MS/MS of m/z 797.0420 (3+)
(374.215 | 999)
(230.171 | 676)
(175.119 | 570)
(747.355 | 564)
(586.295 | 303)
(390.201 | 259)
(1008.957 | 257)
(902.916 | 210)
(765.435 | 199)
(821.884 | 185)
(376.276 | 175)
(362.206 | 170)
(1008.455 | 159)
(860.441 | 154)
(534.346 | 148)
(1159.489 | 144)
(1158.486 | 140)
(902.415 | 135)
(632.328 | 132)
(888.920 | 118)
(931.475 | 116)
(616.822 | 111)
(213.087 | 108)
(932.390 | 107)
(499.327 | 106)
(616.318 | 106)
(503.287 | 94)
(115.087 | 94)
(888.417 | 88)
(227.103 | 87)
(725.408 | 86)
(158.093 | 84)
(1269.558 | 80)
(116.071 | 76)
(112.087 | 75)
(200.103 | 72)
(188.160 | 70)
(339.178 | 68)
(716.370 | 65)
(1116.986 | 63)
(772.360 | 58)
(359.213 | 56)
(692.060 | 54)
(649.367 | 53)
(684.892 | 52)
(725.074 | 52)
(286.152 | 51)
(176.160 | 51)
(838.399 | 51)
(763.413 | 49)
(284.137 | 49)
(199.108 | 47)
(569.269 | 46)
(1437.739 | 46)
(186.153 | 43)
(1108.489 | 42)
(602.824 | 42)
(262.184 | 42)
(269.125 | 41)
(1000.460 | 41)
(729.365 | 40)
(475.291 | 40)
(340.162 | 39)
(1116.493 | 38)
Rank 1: [TMT6plex]-C[Carbamidomethyl]LEDLASGRPEC[Carbamidomethyl]GEPDAQR
Estimated probability: 99%
Modifications: a TMT 6/10/11-plex tag on the N-terminus, carbamidomethylation on C1 and carbamidomethylation on C12
Formula: C93[13C]4H158N29[15N]O36S2
Theoretical neutral mass: 2388.1001 Da
Intensity explained: 74%
Cleavages seen: 12 of 18
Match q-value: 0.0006
Protein match: Nuclear pore complex protein Nup85 (Nup85, Q8R480)
Position in protein: 603-621
Precursor neutral mass: 2388.104 Da
Explained peaks: 175.119 (y1), 374.215 (y3), 586.295 (y5), 772.360 (y7), 932.390 (y8), 1158.486 (y10), 821.884 (y15++), 1000.460 (y18++), 390.201 (b1), 503.287 (b2), 632.328 (b3), 747.355 (b4), 860.441 (b5), 931.475 (b6), 616.318 (b9++), 729.365 (b11++), 902.415 (b14++), 1008.455 (b16++), 158.093 (y1-NH3), 286.152 (y2-NH3), 569.269 (y5-NH3), 362.206 (a1), 475.291 (a2), 199.108 (PE-CO internal), 200.103 (AQ internal), 213.087 (PD internal), 227.103 (PE internal), 112.087 (imm R-NH3), 230.171 (whole tag), 616.822 (b9++ isotope), 902.916 (b14++ isotope), 1008.957 (b16++ isotope), 1159.489 (y10 isotope)

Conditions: Derived from Mus musculus. Muscle cryosections lysed in SDS, filter-aided digestion with trypsin, TMT10plex labelling, IPG-IEF pH 3.7-4.9 peptide fractionation; nanoLC C18 with DMSO/formic acid gradient, Q Exactive data-dependent top-5 HCD. Proteins were proteolysed with trypsin. Spectra were acquired by HCD fragmentation; the instrument was Q Exactive.